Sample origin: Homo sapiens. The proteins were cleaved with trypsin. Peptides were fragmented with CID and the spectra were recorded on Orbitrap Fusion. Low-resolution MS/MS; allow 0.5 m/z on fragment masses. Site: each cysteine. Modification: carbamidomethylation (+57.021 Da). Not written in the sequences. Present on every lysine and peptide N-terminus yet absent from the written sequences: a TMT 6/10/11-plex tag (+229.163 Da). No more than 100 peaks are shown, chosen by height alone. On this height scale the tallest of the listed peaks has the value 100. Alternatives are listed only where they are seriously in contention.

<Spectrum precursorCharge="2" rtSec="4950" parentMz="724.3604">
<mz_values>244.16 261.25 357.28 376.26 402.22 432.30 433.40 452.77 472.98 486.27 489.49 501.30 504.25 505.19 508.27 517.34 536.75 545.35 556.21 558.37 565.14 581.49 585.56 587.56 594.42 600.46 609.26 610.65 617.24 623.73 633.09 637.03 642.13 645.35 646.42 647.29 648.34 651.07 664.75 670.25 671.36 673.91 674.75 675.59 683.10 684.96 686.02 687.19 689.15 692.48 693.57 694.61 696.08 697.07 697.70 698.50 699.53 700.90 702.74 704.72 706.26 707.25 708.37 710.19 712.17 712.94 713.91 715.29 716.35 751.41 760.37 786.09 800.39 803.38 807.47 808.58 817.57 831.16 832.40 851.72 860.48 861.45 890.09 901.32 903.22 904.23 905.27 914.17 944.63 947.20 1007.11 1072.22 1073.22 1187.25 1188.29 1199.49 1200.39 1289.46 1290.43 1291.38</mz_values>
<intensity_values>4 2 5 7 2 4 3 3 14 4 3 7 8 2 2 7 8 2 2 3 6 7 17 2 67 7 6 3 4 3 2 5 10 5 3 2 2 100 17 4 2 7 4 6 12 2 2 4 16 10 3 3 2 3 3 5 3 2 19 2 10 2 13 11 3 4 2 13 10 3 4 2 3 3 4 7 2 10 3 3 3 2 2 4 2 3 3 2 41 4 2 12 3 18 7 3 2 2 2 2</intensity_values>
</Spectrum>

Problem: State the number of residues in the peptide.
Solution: 12 amino acid residues.

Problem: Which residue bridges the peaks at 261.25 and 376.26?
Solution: The spacing of 115.01 matches aspartate (D), whose residue mass is 115.03.

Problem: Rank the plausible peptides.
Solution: GDVGSADIQDLE
Confidence in the match: 99%

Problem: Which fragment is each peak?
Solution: y2 (261.25); y3 (376.26); b2 (402.22); y4-H2O (486.27); b3 (501.30); y4 (504.25); y4 M+1 (505.19); b4 (558.37); b5 (645.35); b7 (831.16); b8 (944.63)

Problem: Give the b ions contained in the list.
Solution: b2, b3, b4, b5, b7 and b8.

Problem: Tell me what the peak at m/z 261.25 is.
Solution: The ion y2 gives the peak at m/z 261.25; it corresponds to the last 2 residues (LE), charge 1+.